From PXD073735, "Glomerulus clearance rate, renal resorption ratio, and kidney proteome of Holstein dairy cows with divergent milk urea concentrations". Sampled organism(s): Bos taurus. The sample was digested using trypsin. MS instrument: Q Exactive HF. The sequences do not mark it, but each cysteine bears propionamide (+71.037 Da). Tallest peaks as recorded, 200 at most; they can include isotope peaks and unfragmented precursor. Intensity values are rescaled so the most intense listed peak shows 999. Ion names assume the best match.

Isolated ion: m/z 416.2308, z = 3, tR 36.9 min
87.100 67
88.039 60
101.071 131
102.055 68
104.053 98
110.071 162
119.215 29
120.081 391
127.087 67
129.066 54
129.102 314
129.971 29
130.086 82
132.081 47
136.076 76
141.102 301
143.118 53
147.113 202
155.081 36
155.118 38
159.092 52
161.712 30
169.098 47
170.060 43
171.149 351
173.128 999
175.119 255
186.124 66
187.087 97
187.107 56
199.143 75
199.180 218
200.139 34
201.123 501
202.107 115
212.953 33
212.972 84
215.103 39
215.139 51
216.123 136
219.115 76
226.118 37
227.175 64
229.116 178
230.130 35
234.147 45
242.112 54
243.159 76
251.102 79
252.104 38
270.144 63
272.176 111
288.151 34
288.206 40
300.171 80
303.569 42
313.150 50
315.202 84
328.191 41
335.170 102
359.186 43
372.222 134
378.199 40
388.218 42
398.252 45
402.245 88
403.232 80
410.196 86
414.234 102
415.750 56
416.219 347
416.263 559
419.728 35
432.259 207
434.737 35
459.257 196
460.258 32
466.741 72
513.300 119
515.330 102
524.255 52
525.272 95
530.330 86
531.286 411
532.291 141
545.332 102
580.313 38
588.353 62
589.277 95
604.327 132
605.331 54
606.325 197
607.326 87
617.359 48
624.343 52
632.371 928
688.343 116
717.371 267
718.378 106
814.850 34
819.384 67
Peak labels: y1 +K = 147.113 | y3 +PA = 315.202 | y4 +G = 372.222 | y5 +S = 459.257 | y5^2 = 230.130 | y6 +F = 606.325 | y10^2 = 531.286 | b2 +GK = 186.124 | b4 +LD = 414.234 | b5 +V = 513.300 | b9^2 = 466.741 | y1-H2O = 129.102 | y1-NH3 = 130.086 | y2-H2O = 200.139 | y2-NH3 = 201.123 | y7-NH3^2 = 359.186 | b2-NH3 = 169.098 | b3-H2O^2 = 141.102 | b6-NH3 = 624.343 | int GPA = 226.118 | int SGP = 242.112 | int SGPA = 313.150 | imm. D = 88.039 | imm. Q = 101.071 | imm. F = 120.081 | y5 iso1 = 460.258 | y6 iso1 = 607.326
Best hit: GKLDVQFSGPAK - high
Mods: none | Elemental formula: C56H91N15O17 | Error: -0.9 ppm | Intensity explained: 31% | Bonds covered: 8 of 11 | Measured neutral mass: 1245.671 Da | Residues whose order the peaks leave open: G1-K2, L3-D4, P10-A11